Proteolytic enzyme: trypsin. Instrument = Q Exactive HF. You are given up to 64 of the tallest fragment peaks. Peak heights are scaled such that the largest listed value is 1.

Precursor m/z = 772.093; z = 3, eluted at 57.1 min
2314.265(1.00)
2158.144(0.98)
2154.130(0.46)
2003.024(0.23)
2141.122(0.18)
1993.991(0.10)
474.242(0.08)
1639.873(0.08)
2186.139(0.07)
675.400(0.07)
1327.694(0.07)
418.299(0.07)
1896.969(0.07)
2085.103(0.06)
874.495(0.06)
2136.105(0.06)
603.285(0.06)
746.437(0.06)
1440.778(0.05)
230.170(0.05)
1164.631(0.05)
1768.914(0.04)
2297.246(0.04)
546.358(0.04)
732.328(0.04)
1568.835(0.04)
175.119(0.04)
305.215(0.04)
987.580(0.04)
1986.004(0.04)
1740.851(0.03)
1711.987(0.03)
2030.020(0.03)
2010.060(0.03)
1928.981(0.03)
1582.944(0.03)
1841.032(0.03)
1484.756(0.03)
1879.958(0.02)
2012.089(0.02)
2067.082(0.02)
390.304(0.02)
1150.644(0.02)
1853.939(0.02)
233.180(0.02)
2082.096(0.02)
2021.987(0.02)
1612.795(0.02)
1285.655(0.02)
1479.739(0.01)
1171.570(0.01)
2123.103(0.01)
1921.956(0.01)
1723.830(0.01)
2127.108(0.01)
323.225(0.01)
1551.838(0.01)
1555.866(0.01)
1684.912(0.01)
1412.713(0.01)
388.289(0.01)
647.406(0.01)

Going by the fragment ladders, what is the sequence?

For precursor m/z 772.093 and charge 3+: neutral mass 2313.257 Da.

Series: y; read from: C-terminus; start: water plus a proton (19.018):
y1 175.119: +156.101 = R
y? 474.242: +299.123 = an unresolved gap
y? 603.285: +129.043 = E
y? 732.328: +129.043 = E
y? 1164.631: +432.303 = K(+304.21)
y? 1327.694: +163.063 = Y
y? 1440.778: +113.084 = L/I
y? 1568.835: +128.057 = Q
y? 1639.873: +71.038 = A
y? 1768.914: +129.041 = E
y? 1896.969: +128.055 = Q
The whole peptide (MH+) lies 417.30 above the last y ion, matching L/I with the terminal +304.21

b ions: N-terminus first, starting mass one proton (1.007):
b1 418.299: +417.292 = L/I with the terminal +304.21
b2 546.358: +128.059 = Q
b3 675.400: +129.042 = E
b4 746.437: +71.037 = A
b5 874.495: +128.058 = Q
b6 987.580: +113.085 = L/I
b7 1150.644: +163.064 = Y
b8 1582.944: +432.300 = K(+304.21)
b9 1711.987: +129.043 = E
b10 1841.032: +129.045 = E
b12 2012.089: +171.057 = a gap consistent with G + N
From the last b ion to the whole peptide (MH+, less water): 284.16 = a gap consistent with Q + R

From b 2012.089, y 175.119 and the neutral mass: 128.06 = Q

Combined: [TMTpro]-LQEAQLYK[TMTpro]EE{171.057}QR. These steps give only the mass of each gap. Leu and Ile weigh the same, so both are written L.

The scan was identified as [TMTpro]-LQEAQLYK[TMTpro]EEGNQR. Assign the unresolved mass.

171.057: GN, 171.064 by calculation
Its calculated mass is 2313.257 Da, and the precursor gives 2313.257.

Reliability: 0.99
Fragment matches: 175.119 y1 | 305.215 tag ion | 390.304 a1 | 418.299 b1 | 474.242 y4 | 546.358 b2 | 603.285 y5 | 647.406 a3 | 675.400 b3 | 732.328 y6 | 746.437 b4 | 874.495 b5 | 987.580 b6 | 1150.644 b7 | 1164.631 y7 | 1327.694 y8 | 1440.778 y9 | 1568.835 y10 | 1582.944 b8 | 1639.873 y11 | 1711.987 b9 | 1768.914 y12 | 1841.032 b10 | 1879.958 y13-NH3 | 1896.969 y13 | 2012.089 b12 | 2314.265 parent